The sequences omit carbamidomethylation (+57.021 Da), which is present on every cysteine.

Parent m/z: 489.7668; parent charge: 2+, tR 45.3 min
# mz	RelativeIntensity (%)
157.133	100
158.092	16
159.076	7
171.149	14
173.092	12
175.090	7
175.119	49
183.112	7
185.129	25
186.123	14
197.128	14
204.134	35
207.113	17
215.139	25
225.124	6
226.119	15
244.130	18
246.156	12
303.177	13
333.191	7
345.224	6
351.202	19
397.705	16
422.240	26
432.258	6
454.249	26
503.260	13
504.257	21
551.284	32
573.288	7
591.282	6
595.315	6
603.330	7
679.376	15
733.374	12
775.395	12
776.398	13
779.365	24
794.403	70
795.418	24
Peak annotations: a2+ (157.133), y7+ (794.403), y2+ (204.134), y5+ (551.284), y8++ (454.249), y4+ (422.240), b2+ (185.129), y3+ (351.202), internal DK (244.130), y7++ (397.705), y6+ (679.376), y2-H2O+ (186.123), y7-H2O+ (776.398), b7+ (775.395), y3-H2O+ (333.191)
Top hit: ALDKEAFGK, almost certain, 99%
PTMs: none; Theoretical neutral mass: 977.5182 Da; Precursor error: +0.9 ppm; Intensity explained: 55%; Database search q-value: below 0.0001; Protein match: Acyl-CoA dehydrogenase family protein (SPO0879, Q5LV23); Species: Ruegeria pomeroyi

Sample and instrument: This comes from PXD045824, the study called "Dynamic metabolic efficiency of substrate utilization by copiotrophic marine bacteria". The study's record names Alteromonas macleodii and Ruegeria pomeroyi DSS-3. Recorded for this sample: strain: DSS-3; material: cells; medium: acetate. Protease: trypsin. Instrument used: Orbitrap Fusion.